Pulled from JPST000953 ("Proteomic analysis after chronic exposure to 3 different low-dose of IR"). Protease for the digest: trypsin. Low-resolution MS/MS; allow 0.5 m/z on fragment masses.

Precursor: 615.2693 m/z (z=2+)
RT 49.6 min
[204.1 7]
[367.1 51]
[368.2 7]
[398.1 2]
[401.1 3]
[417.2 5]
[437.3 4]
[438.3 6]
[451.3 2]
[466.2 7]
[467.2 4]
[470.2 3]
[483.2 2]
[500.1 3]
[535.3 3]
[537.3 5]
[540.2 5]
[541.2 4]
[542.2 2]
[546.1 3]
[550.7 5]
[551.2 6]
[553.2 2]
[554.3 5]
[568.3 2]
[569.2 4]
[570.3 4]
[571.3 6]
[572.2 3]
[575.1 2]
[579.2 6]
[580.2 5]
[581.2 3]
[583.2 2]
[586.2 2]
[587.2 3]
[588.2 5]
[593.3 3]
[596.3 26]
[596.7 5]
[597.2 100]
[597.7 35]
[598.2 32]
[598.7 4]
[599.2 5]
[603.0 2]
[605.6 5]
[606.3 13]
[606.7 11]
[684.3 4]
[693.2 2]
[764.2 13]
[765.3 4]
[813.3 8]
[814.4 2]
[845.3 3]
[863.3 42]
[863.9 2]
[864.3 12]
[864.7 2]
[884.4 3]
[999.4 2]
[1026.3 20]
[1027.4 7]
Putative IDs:
- (ac)-STDAEM(ox)AVYGK (confidence 99%)
Modifications: acetylation on the N-terminus and oxidation on M6; Error: -3.3 ppm; Share of listed intensity explained: 38%; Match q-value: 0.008; Order not fixed by the main ion series: G10-K11
Explained peaks:
204.1	y2
367.1	y3
466.2	y4
537.3	y5
684.3	y6
813.3	y7
884.4	y8
999.4	y9
550.7	y10^2+
417.2	b4
546.1	b5
693.2	b6
764.2	b7
863.3	b8
1026.3	b9
845.3	b8-H2O
606.3	precursor-H2O^2+
368.2	y3 13C
765.3	b7 13C
814.4	y7 13C
1027.4	b9 13C